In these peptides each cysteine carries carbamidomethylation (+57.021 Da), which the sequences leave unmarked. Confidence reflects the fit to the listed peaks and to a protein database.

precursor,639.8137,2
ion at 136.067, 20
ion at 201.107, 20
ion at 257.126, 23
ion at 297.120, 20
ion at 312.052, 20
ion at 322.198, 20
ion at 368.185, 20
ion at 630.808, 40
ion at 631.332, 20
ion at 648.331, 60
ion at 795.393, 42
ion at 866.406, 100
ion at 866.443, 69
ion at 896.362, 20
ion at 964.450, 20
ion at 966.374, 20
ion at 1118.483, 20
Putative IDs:
1) QQGVAFPNDFR, good
Modifications: none
Formula: C57H83N17O17
Theoretical neutral mass: 1277.6153 Da
Precursor error: -1.9 ppm
Matched intensity: 44%
Cleavages seen: 4 of 10
From protein: Lysine--tRNA ligase, heat inducible (lysU, P0A8N6)
Location: 31-41
Organism: Escherichia coli
Measured neutral mass: 1277.613 Da
Residues whose order the peaks leave open: G3-V4, P7-R11
Peaks accounted for: [(795.39, "y(6)"), (866.41, "y(7) +A"), (257.13, "b(2) +QQ"), (631.33, "b(6)"), (297.12, "b(3)-17"), (630.81, "parent-18^2")]

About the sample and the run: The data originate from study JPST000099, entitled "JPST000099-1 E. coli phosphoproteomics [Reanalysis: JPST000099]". Sample species: Escherichia coli. Sample details: extract: phosphopeptide enrichment. Proteins were cut into peptides with trypsin. Analysis was carried out on TripleTOF 5600.